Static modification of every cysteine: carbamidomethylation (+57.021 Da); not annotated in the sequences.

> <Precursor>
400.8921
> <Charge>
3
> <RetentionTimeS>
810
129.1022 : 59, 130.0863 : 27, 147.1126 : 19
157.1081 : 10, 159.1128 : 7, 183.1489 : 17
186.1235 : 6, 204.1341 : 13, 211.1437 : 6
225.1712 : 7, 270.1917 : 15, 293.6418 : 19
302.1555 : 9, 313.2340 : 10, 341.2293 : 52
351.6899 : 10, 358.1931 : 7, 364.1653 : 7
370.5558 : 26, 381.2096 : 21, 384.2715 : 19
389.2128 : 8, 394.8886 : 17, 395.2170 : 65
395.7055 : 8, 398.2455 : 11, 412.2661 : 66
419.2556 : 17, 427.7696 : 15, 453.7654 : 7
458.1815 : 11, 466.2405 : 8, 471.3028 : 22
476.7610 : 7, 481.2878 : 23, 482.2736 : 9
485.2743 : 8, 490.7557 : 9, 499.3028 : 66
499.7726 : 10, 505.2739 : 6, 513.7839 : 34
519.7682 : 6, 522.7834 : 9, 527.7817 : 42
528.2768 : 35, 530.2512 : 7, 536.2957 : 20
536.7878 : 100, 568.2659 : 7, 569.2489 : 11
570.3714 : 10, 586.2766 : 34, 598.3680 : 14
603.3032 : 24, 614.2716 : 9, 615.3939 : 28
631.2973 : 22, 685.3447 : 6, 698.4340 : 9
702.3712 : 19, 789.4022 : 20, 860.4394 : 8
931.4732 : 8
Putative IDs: no confident match

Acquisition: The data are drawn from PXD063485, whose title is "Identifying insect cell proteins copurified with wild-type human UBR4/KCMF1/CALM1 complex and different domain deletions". Taxon: Trichoplusia ni. Sample details: strain: High Five cells; material: purified recombinant human UBR4/KCMF1/CALM1 complex with copurified insect proteins; extract: HisTrap affinity and size-exclusion purification. enzyme=trypsin. The mass spectrometer used was Orbitrap Exploris 480, with HCD as the fragmentation method.